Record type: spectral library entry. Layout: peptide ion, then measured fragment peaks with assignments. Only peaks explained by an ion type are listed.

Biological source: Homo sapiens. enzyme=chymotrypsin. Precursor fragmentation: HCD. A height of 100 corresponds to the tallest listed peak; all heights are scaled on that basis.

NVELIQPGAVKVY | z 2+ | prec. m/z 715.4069
• 182.082:6% <y1>
• 186.124:81% <a2>
• 197.093:5% <b2-NH3>
• 214.119:79% <b2>
• 215.140:4% <int. EL-CO>
• 226.119:4% <int. QP>
• 228.171:7% <int. VK>
• 229.119:4% <int. VE>
• 242.151:6% <int. IQ>
• 243.135:9% <int. EL>
• 281.151:8% <y2>
• 325.188:17% <int. PGAV>
• 326.136:5% <b3-NH3>
• 342.204:4% <int. VEL>
• 343.163:71% <b3>
• 409.246:24% <y3>
• 428.252:4% <a4>
• 439.221:7% <b4-NH3>
• 453.284:28% <int. PGAVK>
• 456.247:60% <b4>
• 508.315:7% <y4>
• 541.336:4% <a5>
• 552.304:4% <b5-NH3>
• 552.353:25% <int. PGAVKV>
• 569.331:18% <b5>
• 636.374:4% <y6>
• 697.391:6% <b6>
• 733.427:100% <y7>
• 844.461:31% <y8-NH3>
• 861.486:15% <y8>
• 974.570:30% <y9>
• 1021.568:5% <b10>
• 1087.654:23% <y10>
• 1198.686:5% <y11-H2O>
• 1216.696:43% <y11>
Confidence in the match: 0.99